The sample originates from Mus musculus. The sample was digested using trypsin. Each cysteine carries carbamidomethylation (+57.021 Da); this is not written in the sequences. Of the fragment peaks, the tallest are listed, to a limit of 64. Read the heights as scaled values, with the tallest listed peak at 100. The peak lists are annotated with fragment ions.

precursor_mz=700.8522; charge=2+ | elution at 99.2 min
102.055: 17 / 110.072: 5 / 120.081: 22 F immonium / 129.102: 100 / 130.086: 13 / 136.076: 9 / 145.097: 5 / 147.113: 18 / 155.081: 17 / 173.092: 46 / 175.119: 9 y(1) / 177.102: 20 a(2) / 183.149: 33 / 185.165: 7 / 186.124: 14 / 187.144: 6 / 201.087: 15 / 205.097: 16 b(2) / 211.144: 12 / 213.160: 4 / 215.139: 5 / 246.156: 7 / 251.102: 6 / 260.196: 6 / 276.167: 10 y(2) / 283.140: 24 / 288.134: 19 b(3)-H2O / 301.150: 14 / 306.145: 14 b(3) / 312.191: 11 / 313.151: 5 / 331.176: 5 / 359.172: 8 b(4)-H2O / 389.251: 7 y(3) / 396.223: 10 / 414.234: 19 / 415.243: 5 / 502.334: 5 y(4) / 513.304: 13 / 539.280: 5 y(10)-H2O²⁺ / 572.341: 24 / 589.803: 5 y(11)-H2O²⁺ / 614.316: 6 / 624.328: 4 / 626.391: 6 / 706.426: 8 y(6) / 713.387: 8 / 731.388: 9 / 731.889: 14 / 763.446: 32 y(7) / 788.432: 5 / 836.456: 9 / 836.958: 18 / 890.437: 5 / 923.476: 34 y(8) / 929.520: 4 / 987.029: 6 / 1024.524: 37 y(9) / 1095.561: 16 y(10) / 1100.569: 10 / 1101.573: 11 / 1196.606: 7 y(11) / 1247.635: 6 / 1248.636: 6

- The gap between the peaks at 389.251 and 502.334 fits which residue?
  Here the gap is 113.083, a match for leucine or isoleucine (L/I) with its residue mass of 113.084.

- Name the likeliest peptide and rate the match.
    GFTATCGGFLITR [0.99]

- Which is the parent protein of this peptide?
  Mast cell protease 4 (Mcpt4, P21812), residues 45 to 57.

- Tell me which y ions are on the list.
  y1, y2, y3, y4, y6, y7, y8, y9, y10 and y11.

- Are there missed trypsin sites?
  Missed cleavages: none.

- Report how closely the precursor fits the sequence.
  Theory gives m/z 700.8532; the error is then -1.4 ppm.